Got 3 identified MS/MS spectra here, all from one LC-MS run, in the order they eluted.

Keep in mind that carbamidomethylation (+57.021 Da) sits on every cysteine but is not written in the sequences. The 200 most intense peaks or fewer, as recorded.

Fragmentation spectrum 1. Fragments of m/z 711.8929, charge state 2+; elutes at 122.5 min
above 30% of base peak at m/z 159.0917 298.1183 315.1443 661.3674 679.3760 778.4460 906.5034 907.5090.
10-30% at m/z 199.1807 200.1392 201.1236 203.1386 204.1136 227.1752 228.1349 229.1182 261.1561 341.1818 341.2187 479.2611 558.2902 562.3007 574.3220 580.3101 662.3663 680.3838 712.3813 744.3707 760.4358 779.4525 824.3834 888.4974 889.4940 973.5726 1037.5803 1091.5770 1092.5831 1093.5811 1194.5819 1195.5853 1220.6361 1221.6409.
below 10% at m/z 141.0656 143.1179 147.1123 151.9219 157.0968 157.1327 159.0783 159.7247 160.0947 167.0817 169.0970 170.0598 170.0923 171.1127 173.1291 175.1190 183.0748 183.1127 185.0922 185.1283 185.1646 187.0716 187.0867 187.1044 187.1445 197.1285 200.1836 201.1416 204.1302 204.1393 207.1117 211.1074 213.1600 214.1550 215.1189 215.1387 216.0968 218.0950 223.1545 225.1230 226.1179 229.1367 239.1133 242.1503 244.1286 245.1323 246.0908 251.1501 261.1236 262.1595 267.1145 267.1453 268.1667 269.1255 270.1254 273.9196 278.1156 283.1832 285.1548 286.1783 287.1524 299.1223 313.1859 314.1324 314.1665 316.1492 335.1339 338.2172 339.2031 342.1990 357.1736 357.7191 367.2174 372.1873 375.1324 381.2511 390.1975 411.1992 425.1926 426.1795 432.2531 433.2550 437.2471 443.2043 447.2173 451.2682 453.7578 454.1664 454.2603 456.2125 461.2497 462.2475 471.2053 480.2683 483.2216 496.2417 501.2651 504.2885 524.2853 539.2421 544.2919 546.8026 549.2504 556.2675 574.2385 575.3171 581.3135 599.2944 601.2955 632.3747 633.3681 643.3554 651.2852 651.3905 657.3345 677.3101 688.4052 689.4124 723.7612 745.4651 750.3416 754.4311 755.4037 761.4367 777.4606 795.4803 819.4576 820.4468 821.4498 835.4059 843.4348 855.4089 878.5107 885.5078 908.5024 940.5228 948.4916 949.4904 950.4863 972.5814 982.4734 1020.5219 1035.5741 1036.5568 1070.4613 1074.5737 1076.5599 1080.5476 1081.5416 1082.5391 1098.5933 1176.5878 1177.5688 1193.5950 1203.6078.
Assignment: EVLHTVVQWQLA (0.99)
Formula: C66H103N17O18; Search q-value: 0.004; Protein match: Large ribosomal subunit protein uL4 (rplD, P61061); Position in protein: 31-42; Order not shown by the fragments: E1-V2, L11-A12
Matched peaks:
Imm-W: 159.0917
Imm-W+i: 160.0947
y2-H2O: 185.1283
internal-VL-CO: 185.1646
internal-VQ-CO: 200.1392
a2: 201.1236
internal-VQ-CO+i: 201.1416
y2: 203.1386
b2-H2O: 211.1074
internal-VL: 213.1600
internal-QL-CO: 214.1550
internal-LH-CO: 223.1545
internal-VQ: 228.1349
b2: 229.1182
internal-VQ+i: 229.1367
internal-HT: 239.1133
internal-QL: 242.1503
internal-LH: 251.1501
internal-QW-CO: 287.1524
y3-H2O: 313.1859
internal-QW: 315.1443
internal-QW+i: 316.1492
b3: 342.1990
internal-HTVV: 437.2471
internal-QWQ: 443.2043
a4: 451.2682
b8(2+): 453.7578
b4-H2O: 461.2497
b4: 479.2611
b4+i: 480.2683
b5-H2O: 562.3007
b5: 580.3101
b5+i: 581.3135
b6-H2O: 661.3674
b6-H2O+i: 662.3663
b6: 679.3760
b6+i: 680.3838
b7-H2O: 760.4358
b7-H2O+i: 761.4367
b7: 778.4460
b7+i: 779.4525
a8: 878.5107
b8-H2O: 888.4974
b8-H2O+i: 889.4940
b8: 906.5034
b8+i: 907.5090
b9-H2O: 1074.5737
b9: 1092.5831
b9+i: 1093.5811
b10-NH3: 1203.6078
b10: 1220.6361
b10+i: 1221.6409

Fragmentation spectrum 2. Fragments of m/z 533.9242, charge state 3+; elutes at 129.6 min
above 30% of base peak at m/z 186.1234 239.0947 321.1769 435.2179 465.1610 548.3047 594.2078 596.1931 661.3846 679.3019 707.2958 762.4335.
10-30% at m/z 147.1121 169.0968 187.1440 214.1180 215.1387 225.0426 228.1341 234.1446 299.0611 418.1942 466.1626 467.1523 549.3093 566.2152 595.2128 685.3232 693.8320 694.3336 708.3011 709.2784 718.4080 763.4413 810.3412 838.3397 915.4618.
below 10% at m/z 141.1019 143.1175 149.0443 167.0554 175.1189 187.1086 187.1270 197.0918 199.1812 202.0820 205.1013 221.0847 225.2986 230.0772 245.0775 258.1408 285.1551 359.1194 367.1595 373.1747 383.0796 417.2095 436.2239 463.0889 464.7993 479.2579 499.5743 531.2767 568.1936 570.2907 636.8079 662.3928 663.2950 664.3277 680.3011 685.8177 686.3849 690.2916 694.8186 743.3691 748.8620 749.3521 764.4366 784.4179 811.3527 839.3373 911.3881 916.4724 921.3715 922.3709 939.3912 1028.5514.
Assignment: NVNDELMTLLNSSK and a sodium ion in place of a proton (+21.982 Da), position not fixed by the fragments (0.90)
Protein match: Iron-containing redox enzyme family protein (Bd2464, Q6MKD5); Position in protein: 6-19
Matched peaks:
y1: 147.1121
a2: 186.1234
a2+i: 187.1270
internal-TL-CO: 187.1440
b2-NH3: 197.0918
internal-NS: 202.0820
b2: 214.1180
internal-TL: 215.1387
internal-LN: 228.1341
y2: 234.1446
y3: 321.1769
y4-H2O: 417.2095
y4-NH3: 418.1942
y4: 435.2179
y4+i: 436.2239
b4: 465.1610
b4+i: 466.1626
y5-NH3: 531.2767
y5: 548.3047
y5+i: 549.3093
a5: 566.2152
b5: 594.2078
b5+i: 595.2128
y11(2+): 636.8079
y6: 661.3846
y6+i: 662.3928
a6: 679.3019
a6+i: 680.3011
y12-NH3(2+): 685.3232
y12(2+): 693.8320
y12(2+)+i: 694.3336
b6: 707.2958
b6+i: 708.3011
y13(2+): 743.3691
y7: 762.4335
y7+i: 763.4413
a7: 810.3412
b7: 838.3397
b7+i: 839.3373
a8: 911.3881
b8-H2O: 921.3715
b8-H2O+i: 922.3709
b8: 939.3912

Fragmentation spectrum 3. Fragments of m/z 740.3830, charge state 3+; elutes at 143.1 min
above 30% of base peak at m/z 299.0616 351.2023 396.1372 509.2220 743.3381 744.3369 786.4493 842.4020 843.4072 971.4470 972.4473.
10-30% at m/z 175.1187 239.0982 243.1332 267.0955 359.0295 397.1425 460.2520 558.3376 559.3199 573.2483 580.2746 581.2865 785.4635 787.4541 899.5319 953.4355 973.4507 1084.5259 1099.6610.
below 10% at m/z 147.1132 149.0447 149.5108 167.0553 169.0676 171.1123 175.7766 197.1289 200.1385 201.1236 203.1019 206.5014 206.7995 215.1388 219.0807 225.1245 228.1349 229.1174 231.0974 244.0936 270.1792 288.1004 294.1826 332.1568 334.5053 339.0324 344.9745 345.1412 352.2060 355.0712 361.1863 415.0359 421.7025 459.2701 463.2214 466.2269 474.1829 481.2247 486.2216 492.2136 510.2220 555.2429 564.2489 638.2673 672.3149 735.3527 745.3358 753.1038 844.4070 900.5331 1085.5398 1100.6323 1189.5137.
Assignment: TENEVVETSMSLLNLVVAN(+0.98)R (0.90)
Formula: C93H159N25O35S; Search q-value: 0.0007; Order not shown by the fragments: T1-E2, E7-M10, S11-L12, N14-L15, A18-N19
Matched peaks:
y1: 175.1187
a2: 203.1019
b2: 231.0974
internal-VVA: 270.1792
b3: 345.1412
y3: 361.1863
y4: 460.2520
b4: 474.1829
b5-H2O: 555.2429
y5: 559.3199
b5: 573.2483
b6: 672.3149
y7: 786.4493
y7+i: 787.4541
y8: 899.5319
y8+i: 900.5331
y10: 1099.6610
b11-H2O: 1189.5137

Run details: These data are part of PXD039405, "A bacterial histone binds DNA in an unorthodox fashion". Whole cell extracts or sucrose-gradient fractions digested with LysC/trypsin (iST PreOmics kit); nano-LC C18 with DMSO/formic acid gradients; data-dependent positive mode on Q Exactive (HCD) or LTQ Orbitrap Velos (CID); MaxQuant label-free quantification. The sample: organism: Bdellovibrio bacteriovorus; material: cells; extract: whole cell extract; method: Q Exactive, HCD, 120 min gradient. The sample was digested using trypsin. Acquired with HCD fragmentation.